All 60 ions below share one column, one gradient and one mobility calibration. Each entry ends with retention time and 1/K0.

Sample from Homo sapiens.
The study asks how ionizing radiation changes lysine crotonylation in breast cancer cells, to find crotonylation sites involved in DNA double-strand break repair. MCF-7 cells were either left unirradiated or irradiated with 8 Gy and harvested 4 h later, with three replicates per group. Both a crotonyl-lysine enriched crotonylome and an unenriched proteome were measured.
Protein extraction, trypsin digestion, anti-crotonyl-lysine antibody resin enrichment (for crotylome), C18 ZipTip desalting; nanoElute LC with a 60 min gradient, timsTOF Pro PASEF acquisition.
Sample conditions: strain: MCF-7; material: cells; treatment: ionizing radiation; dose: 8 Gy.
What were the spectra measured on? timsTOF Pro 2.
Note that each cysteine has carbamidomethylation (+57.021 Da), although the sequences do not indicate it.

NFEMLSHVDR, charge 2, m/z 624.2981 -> 1/K0 0.955, RT 23.4 min
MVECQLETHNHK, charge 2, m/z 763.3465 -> 1/K0 1.035, RT 4.3 min
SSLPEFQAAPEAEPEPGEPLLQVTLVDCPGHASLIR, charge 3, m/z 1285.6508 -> 1/K0 1.168, RT 77.2 min
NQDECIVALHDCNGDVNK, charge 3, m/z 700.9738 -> 1/K0 0.912, RT 18.8 min
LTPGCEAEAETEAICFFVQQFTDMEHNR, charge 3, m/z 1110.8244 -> 1/K0 1.227, RT 87.7 min
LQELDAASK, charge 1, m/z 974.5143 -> 1/K0 1.136, RT 8.7 min
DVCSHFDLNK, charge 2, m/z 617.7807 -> 1/K0 0.929, RT 17.3 min
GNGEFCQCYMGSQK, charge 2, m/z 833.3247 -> 1/K0 1.049, RT 15.8 min
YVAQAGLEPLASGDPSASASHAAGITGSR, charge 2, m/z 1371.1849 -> 1/K0 1.340, RT 39.0 min
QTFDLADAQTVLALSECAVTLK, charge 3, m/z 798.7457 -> 1/K0 1.055, RT 83.6 min
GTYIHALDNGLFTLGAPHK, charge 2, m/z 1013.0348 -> 1/K0 1.265, RT 51.1 min
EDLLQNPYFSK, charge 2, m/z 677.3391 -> 1/K0 0.982, RT 46.3 min
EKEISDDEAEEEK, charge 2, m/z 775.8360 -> 1/K0 0.998, RT 5.6 min
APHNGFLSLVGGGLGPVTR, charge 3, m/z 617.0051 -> 1/K0 0.881, RT 57.4 min
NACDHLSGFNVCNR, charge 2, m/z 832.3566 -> 1/K0 1.051, RT 18.1 min
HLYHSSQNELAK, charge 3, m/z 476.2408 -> 1/K0 0.827, RT 0.4 min
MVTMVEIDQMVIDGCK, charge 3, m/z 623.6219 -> 1/K0 0.893, RT 72.3 min
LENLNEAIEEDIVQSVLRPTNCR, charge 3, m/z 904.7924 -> 1/K0 1.003, RT 78.3 min
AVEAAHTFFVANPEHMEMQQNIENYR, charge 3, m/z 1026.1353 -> 1/K0 1.088, RT 46.7 min
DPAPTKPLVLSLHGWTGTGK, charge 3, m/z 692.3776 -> 1/K0 0.994, RT 45.0 min
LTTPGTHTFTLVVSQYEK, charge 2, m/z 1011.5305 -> 1/K0 1.200, RT 46.4 min
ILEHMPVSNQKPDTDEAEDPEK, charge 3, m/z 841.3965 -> 1/K0 0.976, RT 19.1 min
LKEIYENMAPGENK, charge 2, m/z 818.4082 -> 1/K0 1.064, RT 18.0 min
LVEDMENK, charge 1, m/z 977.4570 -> 1/K0 1.086, RT 7.8 min
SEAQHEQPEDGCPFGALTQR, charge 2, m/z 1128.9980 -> 1/K0 1.201, RT 26.9 min
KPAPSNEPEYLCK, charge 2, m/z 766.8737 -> 1/K0 1.023, RT 8.1 min
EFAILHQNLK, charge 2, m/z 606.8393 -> 1/K0 0.946, RT 27.8 min
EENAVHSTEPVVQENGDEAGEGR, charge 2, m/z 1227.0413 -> 1/K0 1.218, RT 11.4 min
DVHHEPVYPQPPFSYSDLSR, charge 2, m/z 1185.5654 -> 1/K0 1.298, RT 43.7 min
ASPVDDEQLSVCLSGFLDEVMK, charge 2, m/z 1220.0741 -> 1/K0 1.283, RT 85.7 min
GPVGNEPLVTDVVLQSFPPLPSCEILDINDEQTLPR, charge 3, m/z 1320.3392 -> 1/K0 1.229, RT 87.4 min
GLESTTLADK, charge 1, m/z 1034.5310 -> 1/K0 1.141, RT 11.7 min
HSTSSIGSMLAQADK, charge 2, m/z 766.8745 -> 1/K0 1.039, RT 23.3 min
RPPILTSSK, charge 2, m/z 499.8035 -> 1/K0 0.861, RT 5.1 min
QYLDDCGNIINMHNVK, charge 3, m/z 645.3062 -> 1/K0 0.927, RT 34.8 min
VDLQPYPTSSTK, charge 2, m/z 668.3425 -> 1/K0 0.958, RT 20.0 min
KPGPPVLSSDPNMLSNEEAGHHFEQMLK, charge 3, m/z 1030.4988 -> 1/K0 1.059, RT 45.0 min
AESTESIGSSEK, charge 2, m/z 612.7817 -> 1/K0 0.897, RT 3.8 min
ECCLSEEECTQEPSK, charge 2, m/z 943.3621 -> 1/K0 1.104, RT 10.1 min
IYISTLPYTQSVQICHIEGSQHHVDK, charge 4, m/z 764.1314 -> 1/K0 1.002, RT 42.3 min
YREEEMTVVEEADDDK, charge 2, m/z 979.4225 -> 1/K0 1.102, RT 22.3 min
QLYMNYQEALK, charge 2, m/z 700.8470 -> 1/K0 1.053, RT 37.1 min
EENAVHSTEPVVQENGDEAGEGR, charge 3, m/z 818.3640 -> 1/K0 0.918, RT 11.4 min
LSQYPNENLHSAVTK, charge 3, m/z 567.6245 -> 1/K0 0.842, RT 13.9 min
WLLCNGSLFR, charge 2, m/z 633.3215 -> 1/K0 0.944, RT 60.9 min
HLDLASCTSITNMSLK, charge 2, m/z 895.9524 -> 1/K0 1.160, RT 42.6 min
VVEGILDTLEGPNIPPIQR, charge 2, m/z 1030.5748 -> 1/K0 1.190, RT 72.0 min
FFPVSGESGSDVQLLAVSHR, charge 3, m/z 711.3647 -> 1/K0 0.957, RT 53.5 min
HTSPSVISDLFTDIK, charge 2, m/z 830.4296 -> 1/K0 1.113, RT 59.8 min
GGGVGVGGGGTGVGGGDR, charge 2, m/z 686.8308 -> 1/K0 0.963, RT 8.0 min
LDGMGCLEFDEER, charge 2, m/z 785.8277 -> 1/K0 1.043, RT 44.5 min
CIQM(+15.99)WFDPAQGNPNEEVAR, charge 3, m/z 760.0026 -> 1/K0 0.916, RT 32.5 min
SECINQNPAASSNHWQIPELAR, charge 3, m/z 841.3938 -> 1/K0 0.963, RT 43.5 min
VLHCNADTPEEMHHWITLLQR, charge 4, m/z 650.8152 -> 1/K0 0.892, RT 47.7 min
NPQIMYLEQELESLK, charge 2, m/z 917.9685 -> 1/K0 1.176, RT 77.2 min
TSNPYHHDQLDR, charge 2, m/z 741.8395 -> 1/K0 1.003, RT 2.0 min
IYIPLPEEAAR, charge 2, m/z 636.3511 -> 1/K0 0.945, RT 48.9 min
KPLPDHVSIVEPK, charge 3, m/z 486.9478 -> 1/K0 0.841, RT 17.6 min
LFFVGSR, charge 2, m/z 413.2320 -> 1/K0 0.780, RT 33.9 min
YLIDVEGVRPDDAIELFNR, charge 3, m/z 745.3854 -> 1/K0 0.915, RT 75.1 min